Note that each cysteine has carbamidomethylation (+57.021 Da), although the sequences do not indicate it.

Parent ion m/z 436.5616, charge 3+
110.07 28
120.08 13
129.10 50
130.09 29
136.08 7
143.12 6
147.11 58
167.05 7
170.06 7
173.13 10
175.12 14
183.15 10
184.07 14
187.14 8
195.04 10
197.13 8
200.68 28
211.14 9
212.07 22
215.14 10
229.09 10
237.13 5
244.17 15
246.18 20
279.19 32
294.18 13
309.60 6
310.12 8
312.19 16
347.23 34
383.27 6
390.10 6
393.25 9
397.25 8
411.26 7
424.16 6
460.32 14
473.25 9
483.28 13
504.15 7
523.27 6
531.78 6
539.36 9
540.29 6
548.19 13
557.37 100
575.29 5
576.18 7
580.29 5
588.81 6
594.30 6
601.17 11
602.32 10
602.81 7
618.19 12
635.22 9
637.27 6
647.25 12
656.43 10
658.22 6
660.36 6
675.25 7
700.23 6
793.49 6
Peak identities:
y1 147.11
y2 246.18
y3 347.23
y4 460.32
y5 557.37
y5++ 279.19
y6 656.43
y7 793.49
y7++ 397.25
y9++ 483.28
y10++ 540.29
b2 229.09
y1-H2O 129.10
y1-NH3 130.09
y5-H2O 539.36
y10-NH3++ 531.78
y11-NH3++ 588.81
b2-NH3 212.07
b6-NH3 635.22
int. PL-CO 183.15
int. LT-CO 187.14
int. VP 197.13
int. PL 211.14
int. LT 215.14
int. PLT-H2O 294.18
int. GDH 310.12
int. PLT 312.19
int. VPLT 411.26
int. NGDH 424.16
immonium H 110.07
Peptide call: NNNGDHVPLTVK, firm, 99%
Mods: none | Theoretical neutral mass: 1306.6630 Da | Precursor mass error: +0.0 ppm | Share of listed intensity explained: 65% | Bonds covered: 9 of 11 | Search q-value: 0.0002 | From protein: 10 kDa heat shock protein, mitochondrial (GEV33_006505, A0A8J6HKD6) | Residues: 54-65

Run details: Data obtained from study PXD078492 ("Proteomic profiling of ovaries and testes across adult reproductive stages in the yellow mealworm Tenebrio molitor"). The material is from Tenebrio molitor. Sample conditions: material: ovary; time: 1 days post-eclosion. Protein cleavage by trypsin. Instrument = Q Exactive HF; fragmentation = HCD.